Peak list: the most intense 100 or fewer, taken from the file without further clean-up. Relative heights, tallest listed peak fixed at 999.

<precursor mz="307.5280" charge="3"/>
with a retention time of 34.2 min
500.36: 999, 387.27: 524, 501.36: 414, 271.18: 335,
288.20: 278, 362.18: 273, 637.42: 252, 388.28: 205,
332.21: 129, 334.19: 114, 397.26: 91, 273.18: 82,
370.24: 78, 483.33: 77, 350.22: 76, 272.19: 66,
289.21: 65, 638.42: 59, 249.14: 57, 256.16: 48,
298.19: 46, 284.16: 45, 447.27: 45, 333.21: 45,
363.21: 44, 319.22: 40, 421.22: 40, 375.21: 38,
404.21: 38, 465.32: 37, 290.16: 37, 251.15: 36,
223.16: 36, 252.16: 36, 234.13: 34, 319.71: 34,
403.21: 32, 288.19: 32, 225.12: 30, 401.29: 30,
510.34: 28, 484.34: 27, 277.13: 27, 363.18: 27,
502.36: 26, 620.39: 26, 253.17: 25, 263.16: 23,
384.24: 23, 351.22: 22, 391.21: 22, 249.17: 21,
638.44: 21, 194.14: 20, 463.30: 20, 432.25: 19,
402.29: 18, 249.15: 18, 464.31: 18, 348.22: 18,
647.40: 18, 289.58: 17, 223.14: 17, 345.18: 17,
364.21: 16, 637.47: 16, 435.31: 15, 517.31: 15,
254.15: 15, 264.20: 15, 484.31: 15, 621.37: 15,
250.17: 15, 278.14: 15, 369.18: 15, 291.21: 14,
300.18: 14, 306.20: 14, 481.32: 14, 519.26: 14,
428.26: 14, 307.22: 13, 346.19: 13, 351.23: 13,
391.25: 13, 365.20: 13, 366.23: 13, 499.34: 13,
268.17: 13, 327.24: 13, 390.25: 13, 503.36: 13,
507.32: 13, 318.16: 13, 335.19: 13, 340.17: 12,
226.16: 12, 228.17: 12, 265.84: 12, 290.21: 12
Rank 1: HT[Dehydrated]LLSLVR
ID confidence: 25%
Not ruled out: HTLLS[Dehydrated]LVR (5%)
Observed mass: 919.562 Da
Identified fragments (best match): {"387.27": "y(3)", "388.28": "y(3) M+1", "334.19": "b(3)", "370.24": "y(3)-NH3", "447.27": "b(4)", "194.14": "y(3)^2", "647.40": "b(6)", "335.19": "b(3) M+1"}

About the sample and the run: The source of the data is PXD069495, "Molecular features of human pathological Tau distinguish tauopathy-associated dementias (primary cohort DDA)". Sample source (organism): Homo sapiens. Conditions of this sample: material: cerebral cortex; clinical group: Alzheimer disease; extract: sarkosyl-insoluble fraction. Proteins were cut into peptides with trypsin. Measurements were performed with timsTOF Pro as the instrument.